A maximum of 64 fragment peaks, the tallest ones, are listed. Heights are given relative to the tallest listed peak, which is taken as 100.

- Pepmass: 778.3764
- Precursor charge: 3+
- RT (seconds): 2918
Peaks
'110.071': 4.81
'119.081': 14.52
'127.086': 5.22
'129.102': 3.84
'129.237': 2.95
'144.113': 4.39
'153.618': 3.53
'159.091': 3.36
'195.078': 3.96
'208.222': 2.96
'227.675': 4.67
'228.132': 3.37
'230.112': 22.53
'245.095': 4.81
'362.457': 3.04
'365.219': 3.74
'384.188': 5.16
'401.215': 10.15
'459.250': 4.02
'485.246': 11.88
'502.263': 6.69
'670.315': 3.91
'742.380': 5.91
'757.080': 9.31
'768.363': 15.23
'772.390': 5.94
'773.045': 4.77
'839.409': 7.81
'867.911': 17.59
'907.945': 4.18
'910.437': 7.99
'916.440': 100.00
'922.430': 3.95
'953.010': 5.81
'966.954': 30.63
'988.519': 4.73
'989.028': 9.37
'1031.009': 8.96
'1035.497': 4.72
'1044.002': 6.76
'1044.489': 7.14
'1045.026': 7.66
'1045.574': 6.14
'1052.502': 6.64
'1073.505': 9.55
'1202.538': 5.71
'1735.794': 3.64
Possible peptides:
- TQK(+43.01)TPPGLQHEYAAPADYFR [probable]
Modifications: carbamylation on K3
Elemental formula: C105H153N29O32
Share of listed intensity explained: 66%
Cleavages seen: 11 of 19
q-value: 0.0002
From protein: Nucleoporin p58/p45 (NUP58, Q9BVL2)
Species: Homo sapiens
Precursor neutral mass: 2332.107 Da
Matched peaks:
- imm. H, 110.071
- b2, 230.112
- internal PPGL, 365.219
- b3-NH3, 384.188
- b3, 401.215
- y3, 485.246
- b4, 502.263
- y11(2+), 670.315
- y6, 768.363
- precursor-H2O(3+), 772.390
- y7, 839.409
- y15(2+), 867.911
- y16-NH3(2+), 907.945
- y8, 910.437
- y16(2+), 916.440
- y17(2+), 966.954
- y18-NH3(2+), 1044.002
- y18(2+), 1052.502
- y9, 1073.505
- y10, 1202.538

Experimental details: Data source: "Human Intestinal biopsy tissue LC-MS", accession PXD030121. The sample analysed here came from Homo sapiens. Recorded for this sample: material: colon biopsy tissue; clinical group: severe ulcerative colitis; treatment: none (no infliximab history). The enzyme used for digestion was trypsin. The instrument in this experiment was Orbitrap Exploris 480; ions were fragmented by HCD.